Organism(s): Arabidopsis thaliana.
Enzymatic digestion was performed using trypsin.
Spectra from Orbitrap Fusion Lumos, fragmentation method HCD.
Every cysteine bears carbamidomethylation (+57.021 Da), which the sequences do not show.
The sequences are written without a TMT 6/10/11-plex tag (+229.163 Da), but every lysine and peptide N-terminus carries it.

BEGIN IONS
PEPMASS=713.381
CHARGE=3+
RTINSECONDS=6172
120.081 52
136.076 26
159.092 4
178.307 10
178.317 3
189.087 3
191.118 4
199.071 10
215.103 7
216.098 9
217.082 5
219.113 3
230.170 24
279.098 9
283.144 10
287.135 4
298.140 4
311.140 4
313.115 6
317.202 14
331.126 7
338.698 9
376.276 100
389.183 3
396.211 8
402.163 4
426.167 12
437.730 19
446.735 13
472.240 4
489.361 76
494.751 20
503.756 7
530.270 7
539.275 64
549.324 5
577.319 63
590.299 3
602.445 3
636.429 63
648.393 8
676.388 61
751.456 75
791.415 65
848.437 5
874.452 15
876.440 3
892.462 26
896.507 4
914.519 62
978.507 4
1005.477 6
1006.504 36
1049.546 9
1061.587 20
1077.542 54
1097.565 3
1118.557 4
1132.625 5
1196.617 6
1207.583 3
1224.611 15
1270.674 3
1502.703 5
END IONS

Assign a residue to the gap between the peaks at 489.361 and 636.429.
The distance between the peaks is 147.068, which fits the residue mass of phenylalanine (F), 147.068.

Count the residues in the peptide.
Residue count: 14.

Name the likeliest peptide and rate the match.
SPYVDTNAFYDFLK
Est. probability: 0.99
Could also be: none

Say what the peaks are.
376.276 = y1, 489.361 = y2, 636.429 = y3, 751.456 = y4, 914.519 = y5, 1061.587 = y6, 1132.625 = y7, 317.202 = b1, 577.319 = b3, 676.388 = b4, 791.415 = b5, 892.462 = b6, 1006.504 = b7, 1077.542 = b8, 1224.611 = b9, 1502.703 = b11, 896.507 = y5-H2O, 874.452 = b6-H2O, 1207.583 = b9-NH3, 549.324 = a3, 648.393 = a4, 978.507 = a7, 1049.546 = a8, 1196.617 = a9, 189.087 = int(DT-CO), 191.118 = int(AF-CO), 199.071 = int(DT-H2O), 215.103 = int(VD), 216.098 = int(TN), 217.082 = int(DT), 219.113 = int(AF), 279.098 = int(YD), 283.144 = int(FY-CO), 287.135 = int(TNA), 311.140 = int(FY), 313.115 = int(DTN-H2O), 331.126 = int(DTN), 402.163 = int(DTNA), 426.167 = int(FYD), 120.081 = Imm-F, 136.076 = Imm-Y, 230.170 = intact tag

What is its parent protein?
Probable transcription factor At1g61730 (At1g61730, Q9SYA9), residues 181 to 194; number of other genes with the same peptide: 4.

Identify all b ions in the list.
b1, b3, b4, b5, b6, b7, b8, b9 and b11.

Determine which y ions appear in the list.
y1, y2, y3, y4, y5, y6 and y7.